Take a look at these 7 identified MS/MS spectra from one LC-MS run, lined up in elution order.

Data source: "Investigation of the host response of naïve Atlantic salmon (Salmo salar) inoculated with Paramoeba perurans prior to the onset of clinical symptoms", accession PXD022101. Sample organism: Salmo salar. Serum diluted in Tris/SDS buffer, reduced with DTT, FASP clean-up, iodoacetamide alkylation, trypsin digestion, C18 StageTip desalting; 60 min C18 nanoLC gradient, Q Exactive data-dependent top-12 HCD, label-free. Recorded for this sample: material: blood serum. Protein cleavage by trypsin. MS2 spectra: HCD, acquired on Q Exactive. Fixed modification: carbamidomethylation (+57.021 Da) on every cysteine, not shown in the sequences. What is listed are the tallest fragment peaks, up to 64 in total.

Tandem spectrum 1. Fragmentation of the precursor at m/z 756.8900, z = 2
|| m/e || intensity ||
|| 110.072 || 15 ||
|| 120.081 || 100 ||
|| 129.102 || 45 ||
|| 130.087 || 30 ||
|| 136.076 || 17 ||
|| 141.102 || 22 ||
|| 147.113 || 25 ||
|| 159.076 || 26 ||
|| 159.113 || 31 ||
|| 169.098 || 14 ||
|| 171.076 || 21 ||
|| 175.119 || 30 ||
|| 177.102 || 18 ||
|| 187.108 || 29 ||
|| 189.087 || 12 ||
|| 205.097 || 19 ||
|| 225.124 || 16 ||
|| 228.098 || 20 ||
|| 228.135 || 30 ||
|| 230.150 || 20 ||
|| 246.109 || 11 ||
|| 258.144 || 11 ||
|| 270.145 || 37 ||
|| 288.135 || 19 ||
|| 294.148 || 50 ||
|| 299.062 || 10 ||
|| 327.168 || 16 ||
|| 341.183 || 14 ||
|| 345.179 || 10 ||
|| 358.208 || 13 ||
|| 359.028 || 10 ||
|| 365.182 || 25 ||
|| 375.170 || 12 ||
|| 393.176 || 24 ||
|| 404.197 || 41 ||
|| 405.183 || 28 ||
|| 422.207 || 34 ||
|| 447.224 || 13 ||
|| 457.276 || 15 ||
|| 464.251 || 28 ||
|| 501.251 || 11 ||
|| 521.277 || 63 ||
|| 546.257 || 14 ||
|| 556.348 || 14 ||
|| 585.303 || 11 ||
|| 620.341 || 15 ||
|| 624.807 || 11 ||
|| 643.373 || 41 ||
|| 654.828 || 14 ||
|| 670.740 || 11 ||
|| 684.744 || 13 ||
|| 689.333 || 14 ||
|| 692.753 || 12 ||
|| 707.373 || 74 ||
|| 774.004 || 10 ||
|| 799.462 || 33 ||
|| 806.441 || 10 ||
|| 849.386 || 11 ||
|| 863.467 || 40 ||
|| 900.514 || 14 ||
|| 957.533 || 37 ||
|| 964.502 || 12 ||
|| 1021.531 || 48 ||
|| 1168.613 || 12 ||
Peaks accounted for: {"147.113": "y1", "294.148": "y2", "422.207": "y3", "521.277": "y4", "620.341": "y5", "707.373": "y6", "806.441": "y7", "863.467": "y8", "964.502": "y9", "1021.531": "y10", "1168.613": "y11", "187.108": "b2", "345.179": "b4", "129.102": "y1-18", "130.087": "y1-17", "230.150": "y2-64", "358.208": "y3-64", "404.197": "y3-18", "405.183": "y3-17", "457.276": "y4-64", "556.348": "y5-64", "643.373": "y6-64", "799.462": "y8-64", "900.514": "y9-64", "957.533": "y10-64", "654.828": "y13-18^2", "169.098": "b2-18", "270.145": "b3-18", "327.168": "b4-18", "689.333": "b8-18", "159.113": "a2", "159.076": "int TG", "171.076": "int ST-18", "177.102": "int GF-28", "189.087": "int ST", "205.097": "int GF", "228.098": "int STG-18", "228.135": "int VQ", "246.109": "int STG", "258.144": "int TGV", "375.170": "int VQM(ox)", "393.176": "int STGF", "120.081": "imm(F)"}
Proposed sequence: VSTGFGTGVSVVQM(ox)K (confident)
Cleavages seen: 12 of 14
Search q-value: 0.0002
Protein: Complement C5 isoform X1 (c5, A0A1S3PRG9)

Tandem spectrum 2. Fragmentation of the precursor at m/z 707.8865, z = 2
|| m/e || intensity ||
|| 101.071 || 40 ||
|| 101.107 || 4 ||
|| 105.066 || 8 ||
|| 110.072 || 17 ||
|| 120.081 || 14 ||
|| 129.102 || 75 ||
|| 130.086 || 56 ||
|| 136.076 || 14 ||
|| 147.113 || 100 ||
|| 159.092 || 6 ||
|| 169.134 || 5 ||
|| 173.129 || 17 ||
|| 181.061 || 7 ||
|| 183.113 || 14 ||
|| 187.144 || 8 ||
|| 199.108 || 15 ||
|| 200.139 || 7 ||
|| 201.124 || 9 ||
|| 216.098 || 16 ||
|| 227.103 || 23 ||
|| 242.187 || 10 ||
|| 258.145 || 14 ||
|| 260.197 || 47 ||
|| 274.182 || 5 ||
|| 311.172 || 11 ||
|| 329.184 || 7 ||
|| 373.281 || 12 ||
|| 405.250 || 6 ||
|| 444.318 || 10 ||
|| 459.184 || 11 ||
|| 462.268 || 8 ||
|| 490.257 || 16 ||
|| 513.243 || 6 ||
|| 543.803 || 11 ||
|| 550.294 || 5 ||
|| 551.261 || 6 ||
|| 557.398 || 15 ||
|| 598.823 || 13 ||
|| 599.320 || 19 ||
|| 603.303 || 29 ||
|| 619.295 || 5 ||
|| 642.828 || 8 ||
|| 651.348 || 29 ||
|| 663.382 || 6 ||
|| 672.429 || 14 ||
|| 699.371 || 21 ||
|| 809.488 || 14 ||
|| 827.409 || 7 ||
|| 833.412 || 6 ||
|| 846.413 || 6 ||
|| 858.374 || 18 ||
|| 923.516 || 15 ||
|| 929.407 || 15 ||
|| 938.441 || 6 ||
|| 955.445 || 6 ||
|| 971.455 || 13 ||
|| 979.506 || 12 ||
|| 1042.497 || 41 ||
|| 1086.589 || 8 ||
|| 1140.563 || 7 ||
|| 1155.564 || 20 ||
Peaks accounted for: {"147.113": "y1", "260.197": "y2", "373.281": "y3", "444.318": "y4", "557.398": "y5", "672.429": "y6", "809.488": "y7", "405.250": "y7^2", "923.516": "y8", "462.268": "y8^2", "1086.589": "y9", "543.803": "y9^2", "651.348": "y11^2", "201.124": "b2", "329.184": "b3", "858.374": "b7", "971.455": "b8", "1042.497": "b9", "1155.564": "b10", "129.102": "y1-18", "130.086": "y1-17", "242.187": "y2-18", "598.823": "y10-18^2", "599.320": "y10-17^2", "642.828": "y11-17^2", "183.113": "b2-18", "311.172": "b3-18", "513.243": "b9-17^2", "173.129": "a2", "699.371": "precursor-17^2", "216.098": "int SQ", "101.071": "imm(Q)", "101.107": "imm(K)", "110.072": "imm(H)", "136.076": "imm(Y)"}
Proposed sequence: ISQYNHDIALLK (confident)
Cleavages seen: 11 of 11
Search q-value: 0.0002
Protein: Coagulation factor IX (f9b, A0A1S3RIB5)

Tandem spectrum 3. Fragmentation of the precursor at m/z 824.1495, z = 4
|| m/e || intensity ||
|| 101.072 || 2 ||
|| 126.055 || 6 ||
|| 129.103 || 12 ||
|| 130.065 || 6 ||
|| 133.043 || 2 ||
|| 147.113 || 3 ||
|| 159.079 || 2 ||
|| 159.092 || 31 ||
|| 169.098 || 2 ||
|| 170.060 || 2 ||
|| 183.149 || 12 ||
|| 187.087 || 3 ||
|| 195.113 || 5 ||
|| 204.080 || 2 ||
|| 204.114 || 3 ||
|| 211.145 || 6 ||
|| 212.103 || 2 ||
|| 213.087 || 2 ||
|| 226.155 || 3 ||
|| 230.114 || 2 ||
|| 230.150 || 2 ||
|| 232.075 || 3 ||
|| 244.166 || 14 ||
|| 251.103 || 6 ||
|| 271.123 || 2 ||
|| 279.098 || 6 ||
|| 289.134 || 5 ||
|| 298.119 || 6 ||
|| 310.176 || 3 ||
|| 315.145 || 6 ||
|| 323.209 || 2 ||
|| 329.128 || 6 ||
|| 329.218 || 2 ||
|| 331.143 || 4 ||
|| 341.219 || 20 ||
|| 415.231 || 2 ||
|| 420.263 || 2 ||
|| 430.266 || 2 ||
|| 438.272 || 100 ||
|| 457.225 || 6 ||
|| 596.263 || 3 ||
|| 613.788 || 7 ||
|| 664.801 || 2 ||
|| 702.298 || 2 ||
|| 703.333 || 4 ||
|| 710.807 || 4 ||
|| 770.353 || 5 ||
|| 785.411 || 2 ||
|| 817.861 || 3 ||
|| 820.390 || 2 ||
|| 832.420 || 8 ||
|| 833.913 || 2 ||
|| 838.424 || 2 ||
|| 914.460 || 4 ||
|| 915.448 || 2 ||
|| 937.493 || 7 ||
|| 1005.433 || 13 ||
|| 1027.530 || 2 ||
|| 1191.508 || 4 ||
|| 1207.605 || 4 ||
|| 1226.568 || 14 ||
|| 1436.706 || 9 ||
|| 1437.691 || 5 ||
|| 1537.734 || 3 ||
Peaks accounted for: {"147.113": "y1", "244.166": "y2", "341.219": "y3", "438.272": "y4", "1207.605": "y11", "832.420": "y15^2", "937.493": "y17^2", "230.150": "b2", "329.218": "b3", "430.266": "b4", "1005.433": "b9", "1191.508": "b10", "596.263": "b10^2", "710.807": "b12^2", "129.103": "y1-18", "226.155": "y2-18", "323.209": "y3-18", "420.263": "y4-18", "702.298": "b12-17^2", "169.098": "int PA", "183.149": "int PL-28", "195.113": "int PP", "204.080": "int AC-28", "211.145": "int PL", "212.103": "int QT-18", "213.087": "int DP", "230.114": "int QT", "232.075": "int AC", "289.134": "int CK", "315.145": "int WQ", "329.128": "int PAC", "457.225": "int PACK", "101.072": "imm(Q)", "133.043": "imm(C(cam))", "159.092": "imm(W)"}
Proposed sequence: KTVTCNDGEWQTPLPACKPQGVICDPPPK (probable)
Cleavages seen: 12 of 28
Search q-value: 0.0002
Protein: Complement factor H (LOC106595673, A0ABM3CBC1)

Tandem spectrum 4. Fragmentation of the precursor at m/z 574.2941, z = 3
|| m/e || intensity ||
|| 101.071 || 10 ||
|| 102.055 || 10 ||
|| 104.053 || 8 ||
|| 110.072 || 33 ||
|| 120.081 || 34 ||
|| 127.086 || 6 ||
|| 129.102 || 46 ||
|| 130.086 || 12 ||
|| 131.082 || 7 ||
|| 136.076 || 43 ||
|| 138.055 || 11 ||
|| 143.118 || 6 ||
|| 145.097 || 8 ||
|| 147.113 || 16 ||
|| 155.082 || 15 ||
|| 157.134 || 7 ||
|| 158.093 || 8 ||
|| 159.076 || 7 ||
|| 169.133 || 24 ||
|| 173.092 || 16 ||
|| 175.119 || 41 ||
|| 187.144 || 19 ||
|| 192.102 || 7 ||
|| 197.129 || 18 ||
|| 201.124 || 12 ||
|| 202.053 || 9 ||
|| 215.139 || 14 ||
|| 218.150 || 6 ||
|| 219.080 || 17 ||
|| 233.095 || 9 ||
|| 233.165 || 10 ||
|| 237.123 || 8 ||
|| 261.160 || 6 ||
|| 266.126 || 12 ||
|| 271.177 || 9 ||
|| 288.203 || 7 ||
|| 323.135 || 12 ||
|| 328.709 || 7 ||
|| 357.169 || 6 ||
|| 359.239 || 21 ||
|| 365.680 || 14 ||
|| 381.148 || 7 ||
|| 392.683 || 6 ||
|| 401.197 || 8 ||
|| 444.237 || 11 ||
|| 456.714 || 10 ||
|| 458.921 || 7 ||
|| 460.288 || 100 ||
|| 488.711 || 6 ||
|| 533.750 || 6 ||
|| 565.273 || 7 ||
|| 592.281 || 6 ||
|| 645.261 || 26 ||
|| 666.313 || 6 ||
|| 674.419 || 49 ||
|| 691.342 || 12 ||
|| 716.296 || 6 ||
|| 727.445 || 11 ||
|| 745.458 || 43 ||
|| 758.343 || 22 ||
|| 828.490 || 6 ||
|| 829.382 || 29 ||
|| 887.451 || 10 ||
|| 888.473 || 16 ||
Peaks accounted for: {"175.119": "y1", "288.203": "y2", "359.239": "y3", "460.288": "y4", "674.419": "y6", "745.458": "y7", "645.261": "b5", "323.135": "b5^2", "758.343": "b6", "829.382": "b7", "488.711": "b8^2", "158.093": "y1-17", "271.177": "y2-17", "328.709": "y6-18^2", "727.445": "y7-18", "828.490": "y8-64", "237.123": "a2", "145.097": "int AT-28", "155.082": "int AT-18", "173.092": "int AT", "187.144": "int TI-28", "197.129": "int TI-18", "215.139": "int TI", "219.080": "int AM(ox)", "266.126": "int HQ", "381.148": "int HQD", "101.071": "imm(Q)", "104.053": "imm(M)", "110.072": "imm(H)", "136.076": "imm(Y)"}
Proposed sequence: YTHQDIAM(ox)ATITALR (confident)
Cleavages seen: 9 of 14
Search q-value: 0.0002

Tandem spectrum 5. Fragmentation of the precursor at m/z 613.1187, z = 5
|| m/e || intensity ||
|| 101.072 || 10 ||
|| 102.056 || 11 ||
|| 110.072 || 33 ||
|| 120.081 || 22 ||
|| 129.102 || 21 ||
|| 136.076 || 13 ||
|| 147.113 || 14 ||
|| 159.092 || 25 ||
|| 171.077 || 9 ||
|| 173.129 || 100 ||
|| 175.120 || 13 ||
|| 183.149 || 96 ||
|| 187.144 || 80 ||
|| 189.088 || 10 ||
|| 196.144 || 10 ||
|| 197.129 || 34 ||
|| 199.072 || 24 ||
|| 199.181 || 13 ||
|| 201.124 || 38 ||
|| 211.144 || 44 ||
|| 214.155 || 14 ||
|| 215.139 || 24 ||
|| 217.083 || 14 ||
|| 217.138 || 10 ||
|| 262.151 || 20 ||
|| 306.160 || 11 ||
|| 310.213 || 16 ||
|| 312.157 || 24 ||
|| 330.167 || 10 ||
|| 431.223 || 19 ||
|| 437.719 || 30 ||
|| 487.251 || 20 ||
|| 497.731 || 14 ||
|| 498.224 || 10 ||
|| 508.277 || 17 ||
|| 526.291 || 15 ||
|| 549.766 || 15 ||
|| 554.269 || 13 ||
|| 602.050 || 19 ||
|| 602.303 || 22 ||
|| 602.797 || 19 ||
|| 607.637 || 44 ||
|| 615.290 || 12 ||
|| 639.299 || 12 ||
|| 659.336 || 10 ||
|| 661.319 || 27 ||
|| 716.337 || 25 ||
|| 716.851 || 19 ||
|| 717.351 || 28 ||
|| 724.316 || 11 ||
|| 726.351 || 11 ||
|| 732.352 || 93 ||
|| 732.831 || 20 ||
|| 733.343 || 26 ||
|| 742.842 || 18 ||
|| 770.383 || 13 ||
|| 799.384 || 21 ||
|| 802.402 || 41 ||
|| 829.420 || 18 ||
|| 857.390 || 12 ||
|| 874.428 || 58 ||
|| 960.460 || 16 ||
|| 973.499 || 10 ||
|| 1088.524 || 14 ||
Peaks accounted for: {"175.120": "y1", "262.151": "y2", "874.428": "y7", "437.719": "y7^2", "973.499": "y8", "487.251": "y8^2", "1088.524": "y9", "732.352": "y19^3", "802.402": "y21^3", "217.083": "b2", "330.167": "b3", "661.319": "y11-17^2", "199.072": "b2-18", "312.157": "b3-18", "526.291": "b5-18", "102.056": "a1", "189.088": "a2", "110.072": "imm(H)", "136.076": "imm(Y)"}
Proposed sequence: ESLLTLPLPNRPGGYDHLDVPEEKESR (probable)
Cleavages seen: 9 of 26
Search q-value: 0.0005
Likely interfering peptide: QLLNCLHMITYYNR (3+, m/z 613.64): y4 615.290, y5 716.337, y6 829.420, y7 960.460

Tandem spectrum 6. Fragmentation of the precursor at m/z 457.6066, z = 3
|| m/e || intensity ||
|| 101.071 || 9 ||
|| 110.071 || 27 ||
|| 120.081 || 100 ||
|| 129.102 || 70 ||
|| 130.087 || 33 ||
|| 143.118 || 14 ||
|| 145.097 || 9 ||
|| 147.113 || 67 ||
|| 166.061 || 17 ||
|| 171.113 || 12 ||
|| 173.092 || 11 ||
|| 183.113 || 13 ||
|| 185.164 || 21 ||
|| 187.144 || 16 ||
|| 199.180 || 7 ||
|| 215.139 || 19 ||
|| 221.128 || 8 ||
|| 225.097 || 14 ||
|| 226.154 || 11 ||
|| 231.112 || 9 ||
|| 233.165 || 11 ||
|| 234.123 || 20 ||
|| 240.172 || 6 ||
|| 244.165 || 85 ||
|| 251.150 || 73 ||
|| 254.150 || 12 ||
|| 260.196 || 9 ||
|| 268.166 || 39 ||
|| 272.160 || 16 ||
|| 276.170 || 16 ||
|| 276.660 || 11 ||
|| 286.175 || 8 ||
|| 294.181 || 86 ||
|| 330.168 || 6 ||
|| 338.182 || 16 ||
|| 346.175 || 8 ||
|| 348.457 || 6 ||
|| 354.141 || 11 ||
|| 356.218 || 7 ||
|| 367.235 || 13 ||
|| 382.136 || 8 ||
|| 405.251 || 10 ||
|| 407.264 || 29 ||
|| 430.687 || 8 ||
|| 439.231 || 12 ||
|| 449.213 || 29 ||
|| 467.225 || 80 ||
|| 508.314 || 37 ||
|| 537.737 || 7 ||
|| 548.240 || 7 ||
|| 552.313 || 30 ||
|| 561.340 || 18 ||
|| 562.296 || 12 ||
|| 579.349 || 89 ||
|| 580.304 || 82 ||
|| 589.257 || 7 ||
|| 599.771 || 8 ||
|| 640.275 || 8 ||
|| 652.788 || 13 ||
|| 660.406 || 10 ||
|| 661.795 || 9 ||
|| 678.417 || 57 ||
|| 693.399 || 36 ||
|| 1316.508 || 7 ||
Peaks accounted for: {"147.113": "y1", "294.181": "y2", "407.264": "y3", "508.314": "y4", "579.349": "y5", "678.417": "y6", "251.150": "b2", "338.182": "b3", "467.225": "b4", "580.304": "b5", "693.399": "b6", "129.102": "y1-18", "130.087": "y1-17", "276.170": "y2-18", "561.340": "y5-18", "660.406": "y6-18", "449.213": "b4-18", "562.296": "b5-18", "439.231": "a4", "552.313": "a5", "143.118": "int VA-28", "145.097": "int AT-28", "171.113": "int VA", "173.092": "int AT", "187.144": "int TL-28", "215.139": "int TL", "225.097": "int HS", "254.150": "int VAT-18", "268.166": "int ATL-18", "272.160": "int VAT", "286.175": "int ATL", "330.168": "int SEI", "354.141": "int HSE", "356.218": "int EIL", "110.071": "imm(H)", "120.081": "imm(F)"}
Proposed sequence: IHSEILVATLFK (confident)
Cleavages seen: 10 of 11
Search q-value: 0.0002
Protein: Alpha-1,4 glucan phosphorylase (pygma, B5DG55)

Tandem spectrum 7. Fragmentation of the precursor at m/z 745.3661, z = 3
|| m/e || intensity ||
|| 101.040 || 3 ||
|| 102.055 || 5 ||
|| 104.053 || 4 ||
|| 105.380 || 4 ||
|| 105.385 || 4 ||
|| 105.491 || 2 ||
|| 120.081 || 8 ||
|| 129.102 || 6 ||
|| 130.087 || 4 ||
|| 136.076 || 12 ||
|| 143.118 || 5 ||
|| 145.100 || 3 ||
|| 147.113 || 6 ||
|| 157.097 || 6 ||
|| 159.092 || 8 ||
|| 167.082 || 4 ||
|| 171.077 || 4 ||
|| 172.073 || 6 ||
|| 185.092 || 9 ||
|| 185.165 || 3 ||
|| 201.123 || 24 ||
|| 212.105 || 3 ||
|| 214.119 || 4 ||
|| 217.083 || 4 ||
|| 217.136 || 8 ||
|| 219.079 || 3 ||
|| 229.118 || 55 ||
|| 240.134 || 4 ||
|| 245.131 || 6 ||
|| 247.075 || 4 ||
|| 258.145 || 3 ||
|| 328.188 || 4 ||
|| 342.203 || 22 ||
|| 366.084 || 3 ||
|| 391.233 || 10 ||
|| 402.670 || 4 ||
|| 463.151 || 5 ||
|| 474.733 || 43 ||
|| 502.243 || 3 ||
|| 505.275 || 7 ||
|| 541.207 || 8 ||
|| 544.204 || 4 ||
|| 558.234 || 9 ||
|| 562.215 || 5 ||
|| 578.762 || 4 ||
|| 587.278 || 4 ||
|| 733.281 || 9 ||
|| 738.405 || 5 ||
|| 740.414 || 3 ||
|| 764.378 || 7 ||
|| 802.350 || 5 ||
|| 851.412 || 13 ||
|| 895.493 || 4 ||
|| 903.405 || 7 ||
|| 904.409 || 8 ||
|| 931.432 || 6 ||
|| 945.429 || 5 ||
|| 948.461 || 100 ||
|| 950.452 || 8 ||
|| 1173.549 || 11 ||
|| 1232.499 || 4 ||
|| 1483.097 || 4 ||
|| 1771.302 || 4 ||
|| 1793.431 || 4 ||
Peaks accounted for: {"147.113": "y1", "391.233": "y3", "505.275": "y4", "764.378": "y6", "851.412": "y7", "948.461": "y8", "474.733": "y8^2", "229.118": "b2", "342.203": "b3", "903.405": "b8", "1173.549": "b11", "129.102": "y1-18", "130.087": "y1-17", "931.432": "y8-17", "201.123": "a2", "157.097": "int PS-28", "167.082": "int PS-18", "172.073": "int NG", "185.092": "int PS", "212.105": "int NP", "214.119": "int VN", "217.083": "int TD", "219.079": "int SM", "247.075": "int DM", "328.188": "int IVD", "463.151": "int DMTD", "558.234": "int PSMQN", "102.055": "imm(E)", "104.053": "imm(M)", "120.081": "imm(F)", "904.409": "b8 isotope"}
Proposed sequence: VEIVDMTDVNGIPSMQNPFK (confident)
Cleavages seen: 10 of 19
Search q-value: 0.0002
Protein: Complement C5 isoform X1 (c5, A0A1S3PRG9)